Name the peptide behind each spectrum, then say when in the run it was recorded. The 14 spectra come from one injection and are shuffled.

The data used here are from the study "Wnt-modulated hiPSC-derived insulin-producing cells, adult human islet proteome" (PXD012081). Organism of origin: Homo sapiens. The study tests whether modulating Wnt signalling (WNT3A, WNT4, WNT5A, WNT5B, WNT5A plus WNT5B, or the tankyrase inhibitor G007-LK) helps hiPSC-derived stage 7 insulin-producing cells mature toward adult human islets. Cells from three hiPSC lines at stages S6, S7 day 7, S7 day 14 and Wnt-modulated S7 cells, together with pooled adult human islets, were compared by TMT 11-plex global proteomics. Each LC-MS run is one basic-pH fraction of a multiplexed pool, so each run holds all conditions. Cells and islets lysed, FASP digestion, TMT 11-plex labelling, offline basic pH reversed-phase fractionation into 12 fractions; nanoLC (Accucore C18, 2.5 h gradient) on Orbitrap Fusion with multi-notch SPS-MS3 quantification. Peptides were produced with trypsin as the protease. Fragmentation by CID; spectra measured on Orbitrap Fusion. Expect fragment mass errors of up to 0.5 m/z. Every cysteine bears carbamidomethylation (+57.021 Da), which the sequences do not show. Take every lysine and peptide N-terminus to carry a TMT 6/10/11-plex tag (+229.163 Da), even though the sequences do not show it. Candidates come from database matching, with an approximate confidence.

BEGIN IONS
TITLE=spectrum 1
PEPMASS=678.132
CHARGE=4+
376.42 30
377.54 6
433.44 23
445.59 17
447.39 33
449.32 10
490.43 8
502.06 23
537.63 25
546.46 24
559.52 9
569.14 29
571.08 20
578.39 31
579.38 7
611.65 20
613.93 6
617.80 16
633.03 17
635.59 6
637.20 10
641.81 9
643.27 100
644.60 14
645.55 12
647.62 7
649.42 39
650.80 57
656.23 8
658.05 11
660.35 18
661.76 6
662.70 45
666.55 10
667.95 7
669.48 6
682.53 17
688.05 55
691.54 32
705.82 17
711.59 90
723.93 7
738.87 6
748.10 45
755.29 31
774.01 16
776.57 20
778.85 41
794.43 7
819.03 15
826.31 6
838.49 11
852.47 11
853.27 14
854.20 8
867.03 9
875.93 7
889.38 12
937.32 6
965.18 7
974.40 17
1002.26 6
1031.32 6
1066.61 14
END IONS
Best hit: NTPSFLIACNKQDIAMAK
Estimated probability: 99%
Matched peaks: 376.42 y1, 377.54 y1+i, 445.59 b6(2+) or b2, 447.39 y2, 578.39 y3, 579.38 y3+i, 617.80 b9(2+), 649.42 y4, 776.57 b5, 819.03 y10(2+), 853.27 b11(2+), 1031.32 b14(2+), 1066.61 b15(2+)
RT: 128.0 min

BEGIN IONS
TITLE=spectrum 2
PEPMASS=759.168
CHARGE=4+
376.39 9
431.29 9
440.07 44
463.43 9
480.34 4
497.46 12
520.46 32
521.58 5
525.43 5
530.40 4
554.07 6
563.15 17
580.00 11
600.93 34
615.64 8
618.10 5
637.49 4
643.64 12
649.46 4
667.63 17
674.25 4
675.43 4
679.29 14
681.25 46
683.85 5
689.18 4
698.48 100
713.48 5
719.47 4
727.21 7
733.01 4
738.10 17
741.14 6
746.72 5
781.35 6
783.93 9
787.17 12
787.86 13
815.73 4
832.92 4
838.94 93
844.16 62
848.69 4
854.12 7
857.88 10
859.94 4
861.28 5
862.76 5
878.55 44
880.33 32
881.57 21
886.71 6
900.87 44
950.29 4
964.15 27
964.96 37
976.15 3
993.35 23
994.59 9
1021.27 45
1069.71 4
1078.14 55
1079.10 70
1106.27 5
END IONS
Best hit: NQKDDVAQTDLLQIDPNFGSK
Estimated probability: 99%
Matched peaks: 376.39 y1, 440.07 y6(2+), 463.43 y2, 497.46 y7(2+), 520.46 y3, 521.58 y3+i, 530.40 b5(2+), 580.00 b6(2+), 649.46 y4-H2O, 667.63 y4, 787.86 b10(2+), 838.94 y13(2+), 844.16 b11(2+), 878.55 y6, 900.87 b12(2+), 964.96 b13(2+), 993.35 y7, 1021.27 b14(2+)
RT: 137.4 min

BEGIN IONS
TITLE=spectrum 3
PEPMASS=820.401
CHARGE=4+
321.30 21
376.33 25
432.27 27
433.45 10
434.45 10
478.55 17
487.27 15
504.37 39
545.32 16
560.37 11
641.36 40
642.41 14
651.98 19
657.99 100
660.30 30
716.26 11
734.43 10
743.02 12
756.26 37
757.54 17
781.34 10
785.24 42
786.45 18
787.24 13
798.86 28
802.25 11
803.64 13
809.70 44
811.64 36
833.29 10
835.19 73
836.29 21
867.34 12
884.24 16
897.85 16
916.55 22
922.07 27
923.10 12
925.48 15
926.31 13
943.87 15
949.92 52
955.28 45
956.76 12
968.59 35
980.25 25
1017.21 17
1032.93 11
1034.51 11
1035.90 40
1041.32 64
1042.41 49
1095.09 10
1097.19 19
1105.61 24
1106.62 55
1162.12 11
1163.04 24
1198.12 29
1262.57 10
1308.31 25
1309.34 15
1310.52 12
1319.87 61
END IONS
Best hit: SDGACDSPSSDKENSSQIAQDHQK
Estimated probability: 99%
Matched peaks: 321.30 y3(2+), 376.33 y1, 432.27 b2, 433.45 b2+i, 487.27 y2-NH3, 504.37 y2, 560.37 b4, 641.36 y3, 642.41 y3+i, 657.99 y13(3+), 743.02 y11(2+), 756.26 y4, 833.29 b12(2+), 835.19 b6, 836.29 b6+i, 867.34 y5-NH3, 884.24 y5, 897.85 b13(2+), 949.92 y22(3+), 955.28 y6, 968.59 b23(3+), 1032.93 b16-H2O(2+), 1198.12 b19(2+), 1308.31 b11, 1309.34 b11+i, 1319.87 b21(2+)
RT: 20.4 min

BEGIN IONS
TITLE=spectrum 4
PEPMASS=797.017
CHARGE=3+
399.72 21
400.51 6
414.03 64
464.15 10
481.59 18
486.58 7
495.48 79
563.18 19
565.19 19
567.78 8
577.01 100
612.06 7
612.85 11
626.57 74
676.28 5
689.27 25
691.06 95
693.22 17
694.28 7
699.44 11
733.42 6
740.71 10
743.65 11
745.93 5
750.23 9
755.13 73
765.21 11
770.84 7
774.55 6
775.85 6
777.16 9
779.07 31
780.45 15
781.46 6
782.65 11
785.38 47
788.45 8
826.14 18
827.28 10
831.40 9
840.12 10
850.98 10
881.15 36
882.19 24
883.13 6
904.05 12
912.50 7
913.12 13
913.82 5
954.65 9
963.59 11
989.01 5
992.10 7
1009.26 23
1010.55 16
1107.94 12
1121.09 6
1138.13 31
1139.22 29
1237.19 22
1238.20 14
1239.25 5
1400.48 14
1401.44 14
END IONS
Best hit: SCPDHYYVEQSTQTCER
Estimated probability: 99%
Matched peaks: 414.03 b5(2+), 464.15 y3, 495.48 b6(2+), 565.19 y4, 567.78 y13(3+) or b7-H2O(2+), 577.01 b7(2+), 626.57 b8(2+), 689.27 b4, 691.06 b9(2+), 693.22 y5, 694.28 y5+i, 755.13 b10(2+), 777.16 y6-NH3, 782.65 y12(2+), 826.14 b5, 827.28 b5+i, 850.98 y13(2+), 881.15 y7, 882.19 y7+i, 913.12 b13(2+), 963.59 b14(2+), 1009.26 y8, 1107.94 b16(2+), 1138.13 y9, 1400.48 y11, 1401.44 y11+i
RT: 19.0 min

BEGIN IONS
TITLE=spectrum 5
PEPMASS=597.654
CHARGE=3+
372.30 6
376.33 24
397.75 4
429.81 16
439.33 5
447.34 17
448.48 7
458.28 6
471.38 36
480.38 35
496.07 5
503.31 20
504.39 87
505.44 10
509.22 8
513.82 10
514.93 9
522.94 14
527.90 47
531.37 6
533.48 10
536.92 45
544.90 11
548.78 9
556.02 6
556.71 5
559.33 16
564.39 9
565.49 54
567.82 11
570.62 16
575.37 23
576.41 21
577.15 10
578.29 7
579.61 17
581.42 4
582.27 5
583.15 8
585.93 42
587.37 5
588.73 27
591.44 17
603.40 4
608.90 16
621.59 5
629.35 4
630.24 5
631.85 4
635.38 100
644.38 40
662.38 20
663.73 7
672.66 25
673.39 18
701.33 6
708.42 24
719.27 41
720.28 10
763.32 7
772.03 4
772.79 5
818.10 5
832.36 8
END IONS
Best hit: AAHSM[+15.9949]DTLGSAGAK
Estimated probability: 99%
Matched peaks: 372.30 b2, 376.33 y1, 429.81 b6(2+), 447.34 y2, 471.38 b7-H2O(2+), 480.38 b7(2+), 504.39 y3, 505.44 y3+i, 509.22 b3, 527.90 b8-H2O(2+), 536.92 b8(2+), 565.49 b9(2+), 575.37 y4, 608.90 b10(2+), 635.38 b11-H2O(2+), 644.38 b11(2+), 662.38 y5, 708.42 b13(2+), 719.27 y6, 720.28 y6+i
RT: 17.7 min

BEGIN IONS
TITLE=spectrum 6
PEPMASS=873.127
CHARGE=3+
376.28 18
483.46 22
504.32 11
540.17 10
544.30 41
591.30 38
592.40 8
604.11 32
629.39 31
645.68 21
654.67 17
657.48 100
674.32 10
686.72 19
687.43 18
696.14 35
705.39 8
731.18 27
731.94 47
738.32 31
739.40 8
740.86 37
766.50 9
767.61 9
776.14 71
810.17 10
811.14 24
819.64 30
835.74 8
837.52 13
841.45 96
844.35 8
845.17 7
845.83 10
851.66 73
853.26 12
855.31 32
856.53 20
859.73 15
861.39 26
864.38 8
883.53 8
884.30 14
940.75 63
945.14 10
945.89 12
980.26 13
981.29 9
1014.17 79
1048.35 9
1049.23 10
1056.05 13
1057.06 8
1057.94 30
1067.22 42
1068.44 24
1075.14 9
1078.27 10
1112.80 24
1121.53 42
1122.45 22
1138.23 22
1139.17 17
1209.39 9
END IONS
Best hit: HSPAGSQALQTTAASELM[+15.9949]SQK
Estimated probability: 99%
Matched peaks: 376.28 y1, 483.46 b8(2+), 504.32 y2, 591.30 y3, 592.40 y3+i, 604.11 b10(2+), 654.67 b11(2+), 738.32 y4, 739.40 y4+i, 740.86 b13(2+), 766.50 b6, 776.14 b14(2+), 819.64 b15(2+), 851.66 y5, 884.30 b16(2+), 940.75 b17(2+), 980.26 y6, 981.29 y6+i, 1014.17 b18(2+), 1057.94 b19(2+), 1067.22 y7, 1121.53 b20(2+), 1209.39 y9
RT: 50.2 min

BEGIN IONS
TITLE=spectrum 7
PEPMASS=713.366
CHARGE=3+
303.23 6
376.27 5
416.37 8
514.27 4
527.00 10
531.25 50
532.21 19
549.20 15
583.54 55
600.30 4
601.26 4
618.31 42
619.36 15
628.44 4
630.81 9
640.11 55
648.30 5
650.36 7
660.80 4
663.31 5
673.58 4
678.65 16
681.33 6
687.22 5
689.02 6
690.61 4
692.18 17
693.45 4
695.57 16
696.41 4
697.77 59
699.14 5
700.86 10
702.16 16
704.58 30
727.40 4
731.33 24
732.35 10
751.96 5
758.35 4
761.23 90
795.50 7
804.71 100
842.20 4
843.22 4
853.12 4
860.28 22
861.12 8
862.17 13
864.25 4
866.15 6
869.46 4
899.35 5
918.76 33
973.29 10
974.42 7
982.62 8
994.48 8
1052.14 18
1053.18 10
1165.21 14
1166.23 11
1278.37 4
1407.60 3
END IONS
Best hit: DGFTSEGEILEISDIQR
Estimated probability: 99%
Matched peaks: 303.23 y2, 416.37 y3, 514.27 y4-NH3, 527.00 b8(2+), 531.25 y4, 532.21 y4+i, 549.20 b3, 583.54 b9(2+), 600.30 y5-H2O, 618.31 y5, 619.36 y5+i, 630.81 b10-H2O(2+), 640.11 b10(2+), 650.36 b4, 695.57 b11-H2O(2+), 704.58 b11(2+), 731.33 y6, 732.35 y6+i, 751.96 b12-H2O(2+), 761.23 b12(2+), 804.71 b13(2+), 860.28 y7, 861.12 y7+i, 862.17 b14(2+), 866.15 b6, 918.76 b15(2+), 973.29 y8 or b16-H2O(2+), 982.62 b16(2+), 1278.37 b10, 1407.60 b11
RT: 136.9 min

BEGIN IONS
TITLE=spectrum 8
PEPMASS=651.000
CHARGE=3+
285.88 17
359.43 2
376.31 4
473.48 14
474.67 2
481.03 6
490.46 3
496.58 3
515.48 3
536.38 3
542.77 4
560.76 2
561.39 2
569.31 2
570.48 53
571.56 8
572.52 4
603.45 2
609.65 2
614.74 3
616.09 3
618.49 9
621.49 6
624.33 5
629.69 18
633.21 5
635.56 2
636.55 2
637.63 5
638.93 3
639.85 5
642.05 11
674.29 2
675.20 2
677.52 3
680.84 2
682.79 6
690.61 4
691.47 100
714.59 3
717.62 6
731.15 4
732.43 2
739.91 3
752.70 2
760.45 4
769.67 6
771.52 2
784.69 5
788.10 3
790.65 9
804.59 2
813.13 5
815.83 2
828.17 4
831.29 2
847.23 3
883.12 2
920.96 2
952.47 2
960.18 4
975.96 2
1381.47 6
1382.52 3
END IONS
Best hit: TPSCGDICNFPPK
Estimated probability: 99%
Matched peaks: 285.88 y3(2+), 376.31 y1, 473.48 y2, 474.67 y2+i, 481.03 b7(2+), 496.58 y6(2+), 515.48 b3, 570.48 y3, 571.56 y3+i, 638.93 y9(2+), 691.47 b10(2+), 717.62 y4, 732.43 b5, 739.91 b11(2+)
RT: 71.4 min

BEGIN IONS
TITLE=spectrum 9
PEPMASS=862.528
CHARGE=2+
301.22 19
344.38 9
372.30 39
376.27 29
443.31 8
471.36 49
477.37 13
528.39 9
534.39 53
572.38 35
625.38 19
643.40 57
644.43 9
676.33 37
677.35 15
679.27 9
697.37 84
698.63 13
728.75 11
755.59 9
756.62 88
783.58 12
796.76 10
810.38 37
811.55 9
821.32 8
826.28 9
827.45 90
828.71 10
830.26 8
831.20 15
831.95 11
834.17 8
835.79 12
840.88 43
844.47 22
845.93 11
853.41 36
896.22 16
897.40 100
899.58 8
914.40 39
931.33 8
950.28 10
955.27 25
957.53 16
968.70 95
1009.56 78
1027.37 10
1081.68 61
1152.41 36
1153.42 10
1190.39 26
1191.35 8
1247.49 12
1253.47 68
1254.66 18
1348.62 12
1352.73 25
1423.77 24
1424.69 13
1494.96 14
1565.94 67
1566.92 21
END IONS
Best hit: AAVTALASLYGTK
Estimated probability: 90%
Matched peaks: 301.22 b1, 344.38 a2, 372.30 b2, 376.27 y1, 443.31 a3, 471.36 b3, 477.37 y2, 534.39 y3, 572.38 b4, 625.38 b5-H2O, 643.40 b5, 644.43 b5+i, 679.27 y4-H2O, 697.37 y4, 756.62 b6, 810.38 y5, 811.55 y5+i, 827.45 b7, 853.41 p-H2O(2+), 897.40 y6, 914.40 b8, 968.70 y7, 1009.56 b9-H2O, 1027.37 b9, 1081.68 y8, 1152.41 y9, 1153.42 y9+i, 1247.49 b11, 1253.47 y10, 1254.66 y10+i, 1348.62 b12, 1352.73 y11, 1423.77 y12, 1424.69 y12+i
RT: 135.3 min

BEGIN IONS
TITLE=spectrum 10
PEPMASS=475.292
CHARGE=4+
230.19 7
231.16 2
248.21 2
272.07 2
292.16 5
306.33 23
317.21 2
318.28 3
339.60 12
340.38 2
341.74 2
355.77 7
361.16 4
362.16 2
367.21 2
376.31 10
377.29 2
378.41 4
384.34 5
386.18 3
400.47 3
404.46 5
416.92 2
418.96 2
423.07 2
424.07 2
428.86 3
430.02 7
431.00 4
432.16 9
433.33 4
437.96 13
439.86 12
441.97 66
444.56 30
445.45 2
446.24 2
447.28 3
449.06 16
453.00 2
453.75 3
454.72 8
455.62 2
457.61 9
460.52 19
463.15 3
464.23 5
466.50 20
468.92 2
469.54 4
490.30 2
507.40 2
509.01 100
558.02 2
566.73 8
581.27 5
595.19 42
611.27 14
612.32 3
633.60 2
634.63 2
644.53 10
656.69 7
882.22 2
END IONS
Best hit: MLHVGDPSVKK
Estimated probability: 99%
Matched peaks: 306.33 b3(2+), 339.60 y5(3+), 361.16 b1, 376.31 y1, 377.29 y1+i, 384.34 b5(2+), 441.97 b6(2+), 446.24 a2, 460.52 y4(2+), 490.30 b7(2+), 509.01 y5(2+), 595.19 y7(2+), 611.27 b3, 612.32 b3+i, 644.53 y8(2+)
RT: 48.6 min

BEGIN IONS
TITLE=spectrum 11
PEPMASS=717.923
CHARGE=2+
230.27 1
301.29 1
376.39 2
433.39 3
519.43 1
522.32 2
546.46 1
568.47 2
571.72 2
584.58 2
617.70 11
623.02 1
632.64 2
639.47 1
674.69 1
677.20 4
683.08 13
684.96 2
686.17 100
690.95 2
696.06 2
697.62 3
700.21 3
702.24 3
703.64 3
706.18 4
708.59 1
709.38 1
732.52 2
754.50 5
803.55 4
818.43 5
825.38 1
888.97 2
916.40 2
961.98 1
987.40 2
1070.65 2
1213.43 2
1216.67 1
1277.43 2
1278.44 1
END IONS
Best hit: AM[+15.9949]AIADALGK
Estimated probability: 99%
Matched peaks: 433.39 y2, 617.70 y4, 632.64 b4, 703.64 b5, 732.52 y5, 803.55 y6, 818.43 b6
RT: 81.9 min

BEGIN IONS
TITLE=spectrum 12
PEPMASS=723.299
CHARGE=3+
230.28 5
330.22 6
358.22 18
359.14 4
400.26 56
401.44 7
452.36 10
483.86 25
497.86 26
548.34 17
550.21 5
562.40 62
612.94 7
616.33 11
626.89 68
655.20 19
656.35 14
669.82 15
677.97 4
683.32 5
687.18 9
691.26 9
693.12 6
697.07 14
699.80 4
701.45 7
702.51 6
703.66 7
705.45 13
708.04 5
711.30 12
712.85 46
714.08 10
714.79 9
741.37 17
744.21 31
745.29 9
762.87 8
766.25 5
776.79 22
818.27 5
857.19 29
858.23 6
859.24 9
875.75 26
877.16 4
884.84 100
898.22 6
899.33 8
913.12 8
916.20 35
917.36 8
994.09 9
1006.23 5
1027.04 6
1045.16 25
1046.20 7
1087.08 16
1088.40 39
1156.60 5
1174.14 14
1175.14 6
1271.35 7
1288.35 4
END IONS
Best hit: CCFCHEEGDGATDGPAR
Estimated probability: 99%
Matched peaks: 400.26 y4, 401.44 y4+i, 497.86 b5(2+), 562.40 b6(2+), 626.89 b7(2+), 655.20 b8(2+), 687.18 y7, 697.07 b3, 703.66 b9-H2O(2+), 712.85 b9(2+), 741.37 b10(2+), 744.21 y8, 745.29 y8+i, 776.79 b11(2+), 818.27 b12-H2O(2+), 857.19 b4, 858.23 b4+i, 859.24 y9, 875.75 b13-H2O(2+), 884.84 b13(2+), 898.22 y10-H2O, 913.12 b14(2+), 916.20 y10, 917.36 y10+i, 994.09 b5, 1045.16 y11, 1046.20 y11+i
RT: 16.1 min

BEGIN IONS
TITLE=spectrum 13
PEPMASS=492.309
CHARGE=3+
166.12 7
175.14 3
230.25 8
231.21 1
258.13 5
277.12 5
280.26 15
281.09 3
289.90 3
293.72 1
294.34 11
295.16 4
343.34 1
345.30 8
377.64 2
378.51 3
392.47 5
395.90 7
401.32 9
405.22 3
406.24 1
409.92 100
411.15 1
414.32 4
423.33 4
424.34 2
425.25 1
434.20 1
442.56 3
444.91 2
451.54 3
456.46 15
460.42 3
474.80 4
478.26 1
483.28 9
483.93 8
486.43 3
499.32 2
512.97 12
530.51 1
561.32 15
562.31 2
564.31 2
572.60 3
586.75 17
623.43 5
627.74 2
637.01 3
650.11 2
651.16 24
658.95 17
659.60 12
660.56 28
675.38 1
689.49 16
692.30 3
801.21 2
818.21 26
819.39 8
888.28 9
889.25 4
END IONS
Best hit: KPVQIFER
Estimated probability: 99%
Matched peaks: 175.14 y1, 294.34 b1(2+), 392.47 b3(2+), 444.91 y7(2+), 456.46 b4(2+), 512.97 b5(2+), 564.31 y4, 586.75 b6(2+), 651.16 b7(2+), 692.30 y5, 888.28 y7, 889.25 y7+i
RT: 47.3 min

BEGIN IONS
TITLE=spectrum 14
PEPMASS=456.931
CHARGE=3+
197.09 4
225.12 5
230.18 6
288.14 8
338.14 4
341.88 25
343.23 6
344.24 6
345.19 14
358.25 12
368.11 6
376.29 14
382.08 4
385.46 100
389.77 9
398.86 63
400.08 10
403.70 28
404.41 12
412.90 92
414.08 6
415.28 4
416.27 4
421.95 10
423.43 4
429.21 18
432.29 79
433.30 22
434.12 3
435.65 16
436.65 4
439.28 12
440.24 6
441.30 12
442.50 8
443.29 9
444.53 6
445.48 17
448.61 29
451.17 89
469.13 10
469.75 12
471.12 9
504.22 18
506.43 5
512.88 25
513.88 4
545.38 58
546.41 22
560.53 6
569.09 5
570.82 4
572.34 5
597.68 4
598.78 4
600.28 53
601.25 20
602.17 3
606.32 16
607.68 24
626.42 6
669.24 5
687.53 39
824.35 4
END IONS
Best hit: QLESHLSLGR
Estimated probability: 99%
Matched peaks: 341.88 y6(2+), 345.19 y3, 358.25 b1, 385.46 y7(2+), 412.90 b5(2+), 432.29 y4, 433.30 y4+i, 443.29 a2, 451.17 p-H2O(3+), 469.75 b6(2+), 506.43 y9(2+), 512.88 b7(2+), 545.38 y5, 546.41 y5+i, 572.34 a3, 600.28 b3, 601.25 b3+i, 687.53 b4, 824.35 b5
RT: 33.2 min